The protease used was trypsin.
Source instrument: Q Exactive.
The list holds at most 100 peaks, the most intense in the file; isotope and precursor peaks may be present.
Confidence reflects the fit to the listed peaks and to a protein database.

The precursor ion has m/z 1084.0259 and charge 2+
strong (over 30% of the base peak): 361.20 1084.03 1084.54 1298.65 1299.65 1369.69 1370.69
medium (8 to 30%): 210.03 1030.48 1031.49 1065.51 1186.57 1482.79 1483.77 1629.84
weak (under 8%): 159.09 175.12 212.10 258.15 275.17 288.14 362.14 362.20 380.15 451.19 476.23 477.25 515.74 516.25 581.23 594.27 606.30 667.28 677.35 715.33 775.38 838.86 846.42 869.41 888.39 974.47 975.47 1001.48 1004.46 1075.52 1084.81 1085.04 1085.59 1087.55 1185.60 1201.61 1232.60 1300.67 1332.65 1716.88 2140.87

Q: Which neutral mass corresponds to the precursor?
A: Neutral mass = 2 × (m/z − 1.00728) = 2166.037 Da.

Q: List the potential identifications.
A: YTDASFLAPNLQAALDDWR [99%]

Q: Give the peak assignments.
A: 159.09 is imm. W; 175.12 is y1; 212.10 is PN internal; 361.20 is y2; 362.14 is b3-H2O; 362.20 is y2 M+1; 380.15 is b3; 451.19 is b4; 476.23 is y3; 667.28 is b6-H2O; 775.38 is y6; 846.42 is y7; 869.41 is b8; 974.47 is y8; 975.47 is y8 M+1; 1075.52 is prec-NH3++; 1084.03 is prec++; 1084.54 is prec++ M+1; 1085.04 is prec++ M+2; 1087.55 is y9; 1201.61 is y10; 1298.65 is y11; 1299.65 is y11 M+1; 1300.67 is y11 M+2; 1369.69 is y12; 1370.69 is y12 M+1; 1482.79 is y13; 1629.84 is y14; 1716.88 is y15

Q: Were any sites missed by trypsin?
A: Zero.

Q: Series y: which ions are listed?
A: y1, y2, y3, y6, y7, y8, y9, y10, y11, y12, y13, y14 and y15.